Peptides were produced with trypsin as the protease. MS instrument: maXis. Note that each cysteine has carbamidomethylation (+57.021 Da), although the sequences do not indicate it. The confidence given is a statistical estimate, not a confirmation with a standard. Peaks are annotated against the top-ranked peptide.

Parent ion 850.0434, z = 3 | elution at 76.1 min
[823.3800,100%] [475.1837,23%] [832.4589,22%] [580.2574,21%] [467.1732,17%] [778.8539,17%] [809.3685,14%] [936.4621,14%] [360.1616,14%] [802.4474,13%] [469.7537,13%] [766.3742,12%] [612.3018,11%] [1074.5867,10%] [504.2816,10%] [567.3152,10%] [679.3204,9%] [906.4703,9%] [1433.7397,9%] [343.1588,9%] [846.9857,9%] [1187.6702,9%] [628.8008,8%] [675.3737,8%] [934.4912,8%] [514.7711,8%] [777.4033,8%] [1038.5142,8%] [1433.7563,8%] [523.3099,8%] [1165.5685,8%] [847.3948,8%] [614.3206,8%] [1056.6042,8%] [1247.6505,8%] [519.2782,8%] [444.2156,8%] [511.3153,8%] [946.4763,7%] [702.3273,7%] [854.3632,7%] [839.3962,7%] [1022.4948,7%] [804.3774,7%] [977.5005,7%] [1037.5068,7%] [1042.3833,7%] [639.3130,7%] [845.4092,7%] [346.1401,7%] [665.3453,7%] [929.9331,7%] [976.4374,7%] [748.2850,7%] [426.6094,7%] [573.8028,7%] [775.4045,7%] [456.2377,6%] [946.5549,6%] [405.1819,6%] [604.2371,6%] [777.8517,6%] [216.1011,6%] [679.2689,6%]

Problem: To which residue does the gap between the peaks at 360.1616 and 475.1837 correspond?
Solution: Peak-to-peak difference 115.0221; matches aspartate (D), residue mass 115.0269.

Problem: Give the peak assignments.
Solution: 467.1732 (y3 +CCK), 580.2574 (y4 +L), 679.3204 (y5 +V), 823.3800 (y7 +GS), 936.4621 (y8 +I), 1037.5068 (y9 +T), 1165.5685 (y10 +Q), 360.1616 (b3 +[Acetyl]-SVM), 475.1837 (b4 +D), 748.2850 (b7 +ESG), 1042.3833 (b9 +M[Oxidation]F), 346.1401 (int. VMD), 1038.5142 (y9 iso1)

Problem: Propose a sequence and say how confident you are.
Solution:
1. [Acetyl]-SVMDESGM[Oxidation]FNVQQTIGSVLCCK [99%]

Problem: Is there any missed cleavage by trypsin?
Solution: The peptide contains none.

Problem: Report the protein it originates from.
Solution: 60S ribosomal export protein NMD3 (AT9943_LOCUS6298, A0A7G2EB84), residues 123 to 144; number of other genes with the same peptide: 3.